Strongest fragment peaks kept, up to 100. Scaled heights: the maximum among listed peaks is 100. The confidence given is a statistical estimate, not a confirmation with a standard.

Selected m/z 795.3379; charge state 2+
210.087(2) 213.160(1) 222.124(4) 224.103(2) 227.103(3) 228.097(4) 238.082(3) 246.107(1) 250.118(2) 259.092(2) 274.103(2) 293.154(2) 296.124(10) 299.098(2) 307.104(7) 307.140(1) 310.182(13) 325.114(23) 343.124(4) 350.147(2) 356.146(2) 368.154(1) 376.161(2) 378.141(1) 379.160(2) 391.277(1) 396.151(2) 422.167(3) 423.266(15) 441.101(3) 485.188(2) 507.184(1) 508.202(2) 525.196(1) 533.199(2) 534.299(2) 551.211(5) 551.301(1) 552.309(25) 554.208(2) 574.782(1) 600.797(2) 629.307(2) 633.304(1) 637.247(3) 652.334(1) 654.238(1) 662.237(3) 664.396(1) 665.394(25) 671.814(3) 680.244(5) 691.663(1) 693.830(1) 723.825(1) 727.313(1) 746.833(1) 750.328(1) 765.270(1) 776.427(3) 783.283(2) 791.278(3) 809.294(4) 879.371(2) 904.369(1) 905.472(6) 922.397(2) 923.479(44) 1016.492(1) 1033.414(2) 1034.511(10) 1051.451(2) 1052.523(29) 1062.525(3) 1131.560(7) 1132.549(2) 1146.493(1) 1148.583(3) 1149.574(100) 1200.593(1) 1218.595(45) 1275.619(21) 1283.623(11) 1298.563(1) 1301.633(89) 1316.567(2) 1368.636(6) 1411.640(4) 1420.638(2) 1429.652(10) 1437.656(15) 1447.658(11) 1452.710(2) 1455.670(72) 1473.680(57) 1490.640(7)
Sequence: DGTS(+79.97)PEEEIEIER(+6.02)
P(correct): 0.99
Modifications: phosphorylation on S4 and a heavy SILAC label on R13; Monoisotopic mass: 1588.6601 Da; Mass error: +0.7 ppm; Protein's organism: Homo sapiens; Observed mass: 1588.661 Da; Order taken from the database: D1-T3, E12-R13
Explained peaks:
- PE internal, 227.103
- a3, 246.107
- EE internal, 259.092
- b3, 274.103
- y2-NH3, 293.154
- y2, 310.182
- b4-H3PO4, 343.124
- PEE internal, 356.146
- y3, 423.266
- b4, 441.101
- PEEE internal, 485.188
- y4-H2O, 534.299
- y4, 552.309
- y5, 665.394
- PEEEIE internal, 727.313
- y6-H2O, 776.427
- y7-H2O, 905.472
- y7, 923.479
- y8-H2O, 1034.511
- y8, 1052.523
- y9-H2O, 1131.560
- y9-NH3, 1132.549
- y9, 1149.574
- y10-H3PO4, 1218.595
- y10-H2O, 1298.563
- y10, 1316.567

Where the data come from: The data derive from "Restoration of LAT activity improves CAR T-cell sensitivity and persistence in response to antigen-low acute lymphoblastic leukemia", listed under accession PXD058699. The sample analysed here came from Homo sapiens. Proteins were digested with trypsin. MS/MS acquired on Q Exactive HF-X. Fragment peaks have been charge-reduced to 1+ wherever their charge could be determined.